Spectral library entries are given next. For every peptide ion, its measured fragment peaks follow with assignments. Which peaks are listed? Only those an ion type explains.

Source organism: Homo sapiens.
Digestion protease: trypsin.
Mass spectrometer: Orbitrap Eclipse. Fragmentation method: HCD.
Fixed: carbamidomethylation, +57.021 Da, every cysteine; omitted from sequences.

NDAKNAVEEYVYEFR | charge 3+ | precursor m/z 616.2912
m_z:614.294 height:999 ann:b6
m_z:136.075 height:717 ann:imm(Y)
m_z:713.363 height:639 ann:b7
m_z:201.123 height:424 ann:internal-VE-CO
m_z:876.428 height:388 ann:y6
m_z:1134.512 height:321 ann:b10
m_z:120.080 height:290 ann:imm(F)
m_z:322.188 height:246 ann:y2
m_z:1005.467 height:229 ann:y7
m_z:971.446 height:212 ann:b9
m_z:229.119 height:177 ann:internal-VE
m_z:175.119 height:132 ann:y1
m_z:451.232 height:125 ann:y3
m_z:696.340 height:124 ann:b7-NH3
m_z:842.404 height:101 ann:b8
m_z:230.077 height:94 ann:b2
m_z:543.251 height:90 ann:b5
Reliability: very strong

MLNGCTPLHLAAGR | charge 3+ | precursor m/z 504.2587
m_z:217.137 height:999 ann:a2
m_z:834.497 height:681 ann:y8
m_z:633.824 height:417 ann:y12++
m_z:487.300 height:273 ann:y5
m_z:624.360 height:250 ann:y6
m_z:576.800 height:230 ann:y11++
m_z:374.215 height:163 ann:y4
m_z:417.752 height:150 ann:y8++
m_z:935.552 height:150 ann:y9
m_z:468.281 height:133 ann:y9++
Reliability: very strong

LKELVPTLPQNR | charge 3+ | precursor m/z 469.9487
m_z:514.273 height:999 ann:y4
m_z:257.640 height:281 ann:y4++
m_z:583.382 height:157 ann:b5
m_z:763.468 height:104 ann:b7-H2O
m_z:175.118 height:103 ann:y1
m_z:417.221 height:98 ann:y3
m_z:627.357 height:95 ann:y5
m_z:728.401 height:87 ann:y6
m_z:781.482 height:79 ann:b7
m_z:497.247 height:79 ann:y4-NH3
m_z:807.434 height:63 ann:y7-H2O
m_z:484.312 height:60 ann:b4
m_z:243.133 height:54 ann:internal-EL
m_z:371.226 height:54 ann:b3
m_z:289.161 height:40 ann:y2
m_z:215.140 height:39 ann:internal-TL
m_z:342.204 height:38 ann:internal-ELV
Reliability: very strong

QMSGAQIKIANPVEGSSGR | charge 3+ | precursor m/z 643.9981
m_z:592.271 height:999 ann:y6
m_z:788.392 height:995 ann:y8
m_z:637.998 height:474 ann:parent-H2O+++
m_z:835.948 height:468 ann:y17++
m_z:463.228 height:437 ann:y5
m_z:973.473 height:366 ann:y10
m_z:902.441 height:360 ann:y9
m_z:394.699 height:325 ann:y8++
m_z:1086.557 height:270 ann:y11
m_z:699.320 height:227 ann:b7-NH3
m_z:691.343 height:225 ann:y7
m_z:698.332 height:187 ann:b7-H2O
m_z:940.499 height:151 ann:b9-NH3
m_z:585.246 height:147 ann:b6-H2O
m_z:169.134 height:143 ann:internal-PV-CO
m_z:232.111 height:142 ann:a2
m_z:586.236 height:141 ann:b6-NH3
m_z:1214.648 height:125 ann:y12
m_z:458.172 height:121 ann:b5-NH3
m_z:1011.539 height:119 ann:b10-NH3
m_z:175.119 height:102 ann:y1
m_z:197.128 height:100 ann:internal-PV
m_z:387.134 height:98 ann:b4-NH3
Reliability: very strong